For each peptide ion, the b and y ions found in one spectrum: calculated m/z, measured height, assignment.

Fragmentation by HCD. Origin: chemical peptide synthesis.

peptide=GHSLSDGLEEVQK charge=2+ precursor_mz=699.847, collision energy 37
147.113/11.4 (y1)
195.088/100.0 (b2)
275.171/12.7 (y2)
282.120/37.1 (b3)
374.240/12.4 (y3)
395.204/3.1 (b4)
448.709/0.8 (b9^2+)
482.236/2.2 (b5)
503.282/10.9 (y4)
597.263/4.9 (b6)
632.325/6.6 (y5)
654.284/5.5 (b7)
671.336/0.8 (y12^2+)
745.409/1.1 (y6)
767.368/9.0 (b8)
802.430/8.8 (y7)
896.411/7.8 (b9)
917.457/4.0 (y8)
1004.490/9.9 (y9)
1025.453/8.3 (b10)
1117.573/4.4 (y10)
1124.522/1.9 (b11)
1204.606/9.4 (y11)
1252.580/0.6 (b12)

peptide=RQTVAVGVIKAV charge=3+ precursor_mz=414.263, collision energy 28
118.086/3.5 (y1)
189.123/2.6 (y2)
193.611/1.0 (b3^2+)
215.655/0.5 (y4^2+)
243.145/6.9 (b4^2+)
265.189/3.5 (y5^2+)
278.664/6.7 (b5^2+)
285.167/3.5 (b2)
293.700/0.7 (y6^2+)
317.218/26.8 (y3)
328.198/1.6 (b6^2+)
343.234/9.8 (y7^2+)
356.709/0.9 (b7^2+)
378.753/0.6 (y8^2+)
386.215/16.7 (b3)
430.302/29.8 (y4)
485.283/27.3 (b4)
529.371/7.6 (y5)
556.320/100.0 (b5)
562.351/1.8 (b11^2+)
586.392/61.1 (y6)
655.389/10.8 (b6)
685.461/12.3 (y7)
712.410/14.1 (b7)
756.498/5.0 (y8)
811.478/1.3 (b8)
924.562/0.8 (b9)

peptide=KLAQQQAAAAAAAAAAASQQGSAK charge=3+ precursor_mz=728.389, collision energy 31
147.113/8.8 (y1)
218.150/6.6 (y2)
305.182/7.2 (y3)
313.223/1.8 (b3)
362.203/19.6 (y4)
384.722/3.5 (b7^2+)
420.240/9.2 (b8^2+)
441.282/4.3 (b4)
455.759/38.7 (b9^2+)
490.262/15.5 (y5)
491.277/86.2 (b10^2+)
495.254/2.2 (y11^2+)
526.796/100.0 (b11^2+)
562.315/94.2 (b12^2+)
597.833/71.1 (b13^2+)
618.321/13.5 (y6)
633.352/35.7 (b14^2+)
668.870/12.8 (b15^2+)
704.389/4.8 (b16^2+)
705.353/50.1 (y7)
768.436/5.4 (b7)
776.390/58.5 (y8)
783.423/4.3 (b18^2+)
839.473/10.2 (b8)
847.427/66.3 (y9)
910.510/14.9 (b9)
918.464/50.5 (y10)
971.490/2.3 (y22^2+)
981.548/14.5 (b10)
989.501/33.3 (y11)
1052.585/10.1 (b11)
1060.538/18.1 (y12)
1123.622/5.6 (b12)
1131.575/6.0 (y13)
1194.659/3.3 (b13)
1202.612/2.1 (y14)

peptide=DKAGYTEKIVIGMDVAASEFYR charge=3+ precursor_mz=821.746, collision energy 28
175.119/44.3 (y1)
244.129/20.2 (b2)
315.166/8.9 (b3)
338.182/10.8 (y2)
372.188/9.9 (b4)
485.251/11.7 (y3)
503.764/20.3 (b9^2+)
553.298/26.8 (b10^2+)
609.840/8.3 (b11^2+)
614.293/11.3 (y4)
638.351/10.8 (b12^2+)
701.325/40.2 (y5)
703.871/9.2 (b13^2+)
729.358/10.2 (y13^2+)
761.385/44.6 (b14^2+)
772.362/63.9 (y6)
810.919/14.4 (b15^2+)
843.400/100.0 (y7)
893.436/15.3 (b8)
942.468/33.4 (y8)
1057.495/43.9 (y9)
1105.589/20.3 (b10)
1110.554/25.3 (y20^2+)
1245.557/36.5 (y11)

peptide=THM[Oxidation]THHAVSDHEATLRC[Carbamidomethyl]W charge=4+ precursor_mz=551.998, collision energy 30
205.097/6.7 (y1)
239.114/60.3 (b2)
312.632/4.4 (b5^2+)
365.128/8.4 (y2)
368.184/5.5 (y5^2+)
378.498/1.3 (b10^3+)
381.161/28.2 (b6^2+)
386.149/9.1 (b3)
416.680/17.5 (b7^2+)
424.184/71.8 (b11^3+)
466.214/8.6 (b8^2+)
467.198/100.0 (b12^3+)
482.226/2.5 (y12^3+)
487.197/4.6 (b4)
490.877/45.6 (b13^3+)
509.730/1.8 (b9^2+)
521.229/24.6 (y3)
524.560/7.2 (b14^3+)
527.912/63.9 (y13^3+)
536.753/60.0 (y8^2+)
567.243/73.3 (b10^2+)
573.599/5.7 (y14^3+)
594.267/9.6 (y9^2+)
607.281/10.0 (y15^3+)
614.288/5.4 (b16^3+)
624.256/19.8 (b5)
634.313/29.6 (y4)
635.773/27.2 (b11^2+)
637.783/11.4 (y10^2+)
656.293/62.5 (y16^3+)
667.632/2.9 (b17^3+)
687.317/26.2 (y11^2+)
700.294/3.7 (b12^2+)
701.979/7.4 (y17^3+)
722.836/48.1 (y12^2+)
735.361/69.1 (y5)
761.315/1.5 (b6)
791.365/12.9 (y13^2+)
806.398/95.8 (y6)
931.420/1.3 (b8)
935.440/29.1 (y7)
1072.499/1.4 (y8)
1133.479/3.5 (b10)
1274.558/1.5 (y10)

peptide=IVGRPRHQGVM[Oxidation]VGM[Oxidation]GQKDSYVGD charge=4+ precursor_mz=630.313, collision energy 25
134.045/51.7 (y1)
191.066/100.0 (y2)
213.160/1.3 (b2)
290.135/12.0 (y3)
408.751/2.2 (b7^2+)
416.565/4.8 (b11^3+)
426.282/0.9 (b4)
449.587/1.4 (b12^3+)
468.594/5.1 (b13^3+)
472.780/1.9 (b8^2+)
517.606/3.0 (b14^3+)
550.825/3.8 (b10^2+)
579.300/1.4 (b16^3+)
621.998/1.2 (b17^3+)
624.343/10.3 (b11^2+)
660.340/8.8 (b18^3+)
673.877/12.3 (b12^2+)
689.351/19.7 (b19^3+)
702.388/10.5 (b13^2+)
743.705/76.4 (b20^3+)
775.906/8.7 (b14^2+)
776.728/68.0 (b21^3+)
783.352/2.1 (y7)
795.735/13.0 (b22^3+)
804.417/2.9 (b15^2+)
868.446/16.9 (b16^2+)
932.493/4.1 (b17^2+)
968.432/2.9 (y9)
990.007/1.8 (b18^2+)

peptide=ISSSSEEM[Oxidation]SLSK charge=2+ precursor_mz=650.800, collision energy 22
147.113/17.8 (y1)
201.123/97.5 (b2)
234.145/42.7 (y2)
288.155/7.7 (b3)
347.229/7.0 (y3)
375.187/6.7 (b4)
434.261/11.4 (y4)
550.742/100.0 (y10^2+)
581.296/27.2 (y5)
594.258/59.3 (y11^2+)
710.339/39.8 (y6)
839.382/33.1 (y7)
926.414/54.7 (y8)
1013.446/29.5 (y9)
1100.478/93.5 (y10)
1187.510/50.3 (y11)